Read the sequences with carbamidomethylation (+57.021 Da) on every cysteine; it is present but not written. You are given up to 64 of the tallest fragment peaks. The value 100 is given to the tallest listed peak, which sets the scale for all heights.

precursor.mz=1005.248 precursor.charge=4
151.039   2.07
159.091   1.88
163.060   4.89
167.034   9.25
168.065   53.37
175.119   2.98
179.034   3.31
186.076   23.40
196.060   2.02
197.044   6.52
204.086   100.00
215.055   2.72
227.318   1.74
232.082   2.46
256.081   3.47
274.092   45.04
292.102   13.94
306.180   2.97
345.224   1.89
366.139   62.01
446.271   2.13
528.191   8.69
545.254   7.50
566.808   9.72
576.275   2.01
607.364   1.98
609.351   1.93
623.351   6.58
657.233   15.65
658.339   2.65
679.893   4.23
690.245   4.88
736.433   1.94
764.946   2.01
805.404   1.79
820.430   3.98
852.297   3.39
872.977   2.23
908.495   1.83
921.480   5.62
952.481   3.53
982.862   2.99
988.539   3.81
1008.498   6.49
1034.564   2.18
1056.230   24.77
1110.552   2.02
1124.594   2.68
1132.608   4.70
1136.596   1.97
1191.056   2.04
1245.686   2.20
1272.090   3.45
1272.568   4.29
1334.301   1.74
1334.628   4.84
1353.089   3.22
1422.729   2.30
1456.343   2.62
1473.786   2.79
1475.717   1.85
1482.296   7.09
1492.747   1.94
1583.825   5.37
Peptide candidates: {"LSLHRPALEDLLLGSEANLTCTLTGLR plus an N-glycan near 1054 Da; its composition is open": "probable, 90%"}
Annotated peaks: y1 = 175.119; y3 = 345.224; y4 = 446.271; y7 = 820.430; y8 = 921.480; y9 = 1034.564; y14 = 1492.747; b5 = 607.364; b10 = 1132.608; b10(2+) = 566.808; b11 = 1245.686; b11(2+) = 623.351; b12(2+) = 679.893; b13(2+) = 736.433; b14(2+) = 764.946; b16(2+) = 872.977; b17(2+) = 908.495; y14-NH3 = 1475.717; ox HexNAc-2H2O = 168.065; ox HexNAc-H2O = 186.076; ox HexNAc = 204.086; ox HexHexNAc = 366.139; ox Hex2HexNAc = 528.191; Y0(3+) = 988.539; Y1(3+) = 1056.230; Y0(2+) = 1482.296; Y1(2+) = 1583.825

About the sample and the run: Proteins were proteolysed with trypsin. Fragmentation technique: HCD.